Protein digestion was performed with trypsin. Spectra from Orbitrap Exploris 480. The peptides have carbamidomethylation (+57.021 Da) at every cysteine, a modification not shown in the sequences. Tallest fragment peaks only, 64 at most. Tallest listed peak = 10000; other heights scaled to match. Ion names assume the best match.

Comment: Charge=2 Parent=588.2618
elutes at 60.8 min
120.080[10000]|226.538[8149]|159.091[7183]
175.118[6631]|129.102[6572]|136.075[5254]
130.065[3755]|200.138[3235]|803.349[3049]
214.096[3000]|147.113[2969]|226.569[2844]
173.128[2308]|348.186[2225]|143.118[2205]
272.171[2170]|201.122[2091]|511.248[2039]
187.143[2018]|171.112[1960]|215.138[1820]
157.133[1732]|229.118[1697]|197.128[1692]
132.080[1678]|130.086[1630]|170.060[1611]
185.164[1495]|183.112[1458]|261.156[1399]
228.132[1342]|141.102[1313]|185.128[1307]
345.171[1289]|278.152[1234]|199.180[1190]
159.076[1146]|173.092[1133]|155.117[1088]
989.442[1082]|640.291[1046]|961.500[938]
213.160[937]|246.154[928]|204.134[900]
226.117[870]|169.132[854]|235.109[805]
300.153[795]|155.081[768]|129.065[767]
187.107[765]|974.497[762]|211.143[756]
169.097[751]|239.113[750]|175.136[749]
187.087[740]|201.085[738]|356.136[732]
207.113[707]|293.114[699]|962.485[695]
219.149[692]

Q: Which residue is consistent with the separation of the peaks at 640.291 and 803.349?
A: The observed gap, 163.058, agrees with the residue mass of tyrosine (Y), 163.063.

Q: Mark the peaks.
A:
  147.113 y1 +K
  204.134 y2 +G
  261.156 y3 +G
  348.186 y4 +S
  511.248 y5 +Y
  640.291 y6 +E
  803.349 y7 +Y
  989.442 y8 +W
  129.102 y1-H2O
  130.086 y1-NH3
  187.107 y2-NH3
  345.171 a2
  136.075 Imm-Y
  159.091 Imm-W

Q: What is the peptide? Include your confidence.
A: WWYEYSGGK
Match confidence: 99%